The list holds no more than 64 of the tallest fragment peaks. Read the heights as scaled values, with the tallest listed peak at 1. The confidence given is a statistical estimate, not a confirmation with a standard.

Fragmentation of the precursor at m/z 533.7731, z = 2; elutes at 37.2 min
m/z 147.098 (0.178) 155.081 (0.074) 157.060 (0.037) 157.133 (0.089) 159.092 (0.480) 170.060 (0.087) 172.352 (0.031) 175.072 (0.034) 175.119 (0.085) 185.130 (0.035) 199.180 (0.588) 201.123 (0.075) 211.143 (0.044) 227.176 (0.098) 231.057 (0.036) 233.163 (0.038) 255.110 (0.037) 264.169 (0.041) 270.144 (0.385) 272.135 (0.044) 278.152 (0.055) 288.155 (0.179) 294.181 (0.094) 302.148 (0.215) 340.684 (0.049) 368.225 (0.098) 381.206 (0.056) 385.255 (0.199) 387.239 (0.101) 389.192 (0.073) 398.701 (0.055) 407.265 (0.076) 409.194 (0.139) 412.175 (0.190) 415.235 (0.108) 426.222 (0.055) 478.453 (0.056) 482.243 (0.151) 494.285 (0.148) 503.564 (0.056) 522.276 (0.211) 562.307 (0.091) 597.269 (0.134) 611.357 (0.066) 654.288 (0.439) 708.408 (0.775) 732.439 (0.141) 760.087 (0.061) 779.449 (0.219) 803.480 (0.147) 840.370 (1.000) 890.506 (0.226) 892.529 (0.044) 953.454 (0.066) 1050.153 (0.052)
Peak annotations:
278.15: y2 +MK
482.24: y4 +GF
597.27: y5 +N(deam)
654.29: y6 +G
840.37: y7 +W
953.45: y8 +I
227.18: b2 +LI
412.18: y7-NH3 2+
199.18: a2
385.26: a3
159.09: immonium W
Peptide: LIWGN(deam)GFMK
Match confidence: high
Runners-up: nothing close
PTMs: deamidation on N5; Molecular formula: C51H75N11O12S; Precursor mass error: -0.1 ppm; Explained intensity: 41%; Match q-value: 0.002; Neutral mass: 1065.532 Da

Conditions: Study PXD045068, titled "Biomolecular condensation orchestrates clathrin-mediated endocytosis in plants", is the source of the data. Sample source (organism): Arabidopsis thaliana. Conditions of this sample: strain: PSB-D; material: cell suspension culture. Digestion of the proteins employed trypsin. What were the spectra measured on? Q Exactive.